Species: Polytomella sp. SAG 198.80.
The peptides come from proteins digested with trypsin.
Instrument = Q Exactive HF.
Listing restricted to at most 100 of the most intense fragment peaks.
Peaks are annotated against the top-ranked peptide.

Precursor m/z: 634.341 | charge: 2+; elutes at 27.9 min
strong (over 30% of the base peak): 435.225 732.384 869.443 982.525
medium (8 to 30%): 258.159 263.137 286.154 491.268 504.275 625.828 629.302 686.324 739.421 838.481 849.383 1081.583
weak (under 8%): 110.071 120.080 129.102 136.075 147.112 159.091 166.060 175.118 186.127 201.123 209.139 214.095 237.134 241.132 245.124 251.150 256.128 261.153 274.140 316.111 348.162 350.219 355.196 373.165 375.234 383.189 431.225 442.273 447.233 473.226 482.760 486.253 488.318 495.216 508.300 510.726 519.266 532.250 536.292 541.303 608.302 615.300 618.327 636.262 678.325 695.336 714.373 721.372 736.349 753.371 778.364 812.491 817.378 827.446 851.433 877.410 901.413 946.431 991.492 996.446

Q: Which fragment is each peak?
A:
* 110.071 = immonium H
* 159.091 = immonium W
* 175.118 = y1
* 201.123 = internal IS
* 209.139 = internal HV-CO
* 237.134 = internal HV
* 245.124 = y2-NH3
* 251.150 = internal IH
* 258.159 = a2
* 286.154 = b2
* 350.219 = internal VIH
* 375.234 = y3
* 435.225 = y7²⁺
* 482.760 = y8-H2O²⁺
* 495.216 = internal HVEE
* 504.275 = y4
* 508.300 = a4
* 536.292 = b4
* 541.303 = y9²⁺
* 615.300 = y5-H2O
* 625.828 = precursor-NH3²⁺
* 714.373 = y6-H2O
* 732.384 = y6
* 851.433 = y7-H2O
* 869.443 = y7
* 982.525 = y8

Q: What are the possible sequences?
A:
  WVIHVEEISR: confident